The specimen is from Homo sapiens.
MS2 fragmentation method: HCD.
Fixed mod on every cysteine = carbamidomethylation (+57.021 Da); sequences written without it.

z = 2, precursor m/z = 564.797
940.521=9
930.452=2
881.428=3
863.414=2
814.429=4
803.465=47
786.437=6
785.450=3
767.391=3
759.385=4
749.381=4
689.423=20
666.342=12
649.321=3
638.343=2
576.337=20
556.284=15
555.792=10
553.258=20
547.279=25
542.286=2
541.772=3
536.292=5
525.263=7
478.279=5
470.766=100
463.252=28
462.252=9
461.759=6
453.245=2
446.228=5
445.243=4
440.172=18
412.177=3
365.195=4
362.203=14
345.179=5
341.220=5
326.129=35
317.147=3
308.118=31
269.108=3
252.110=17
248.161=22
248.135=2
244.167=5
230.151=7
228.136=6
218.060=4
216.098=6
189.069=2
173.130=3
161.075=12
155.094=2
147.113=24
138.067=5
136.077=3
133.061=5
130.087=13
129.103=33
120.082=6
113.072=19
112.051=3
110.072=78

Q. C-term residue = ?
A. K, lysine.

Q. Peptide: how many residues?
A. Residues: 10.

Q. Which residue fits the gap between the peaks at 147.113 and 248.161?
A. Taking the difference yields 101.048, in agreement with threonine (T), residue mass 101.048.

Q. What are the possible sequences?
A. GMHNLITNTK (0.99)

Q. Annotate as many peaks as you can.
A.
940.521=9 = y8
930.452=2 = none
881.428=3 = b8
863.414=2 = b8-H2O
814.429=4 = none
803.465=47 = y7
786.437=6 = y7-NH3
785.450=3 = y7-H2O
767.391=3 = b7
759.385=4 = none
749.381=4 = b7-H2O
689.423=20 = y6
666.342=12 = b6
649.321=3 = b6-NH3
638.343=2 = a6
576.337=20 = y5
556.284=15 = prec-NH3++
555.792=10 = prec-H2O++
553.258=20 = b5
547.279=25 = none
542.286=2 = none
541.772=3 = none
536.292=5 = none
525.263=7 = a5
478.279=5 = internal HNLI
470.766=100 = y8++
463.252=28 = y4
462.252=9 = y8-NH3++
461.759=6 = y8-H2O++
453.245=2 = none
446.228=5 = y4-NH3
445.243=4 = y4-H2O
440.172=18 = b4
412.177=3 = a4
365.195=4 = internal HNL
362.203=14 = y3
345.179=5 = y3-NH3
341.220=5 = internal NLI
326.129=35 = b3
317.147=3 = internal TNT
308.118=31 = b3-H2O
269.108=3 = internal MH
252.110=17 = internal HN
248.161=22 = y2
248.135=2 = none
244.167=5 = none
230.151=7 = y2-H2O
228.136=6 = internal NL
218.060=4 = none
216.098=6 = internal TN
189.069=2 = b2
173.130=3 = none
161.075=12 = a2
155.094=2 = none
147.113=24 = y1
138.067=5 = none
136.077=3 = none
133.061=5 = none
130.087=13 = y1-NH3
129.103=33 = y1-H2O
120.082=6 = none
113.072=19 = none
112.051=3 = none
110.072=78 = immonium H

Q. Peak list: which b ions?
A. b2, b3, b4, b5, b6, b7 and b8.

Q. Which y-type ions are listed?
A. y1, y2, y3, y4, y5, y6, y7 and y8.

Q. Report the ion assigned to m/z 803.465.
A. Identity of m/z 803.465: y7 - the last 7 residues (NLITNTK), charge 1+.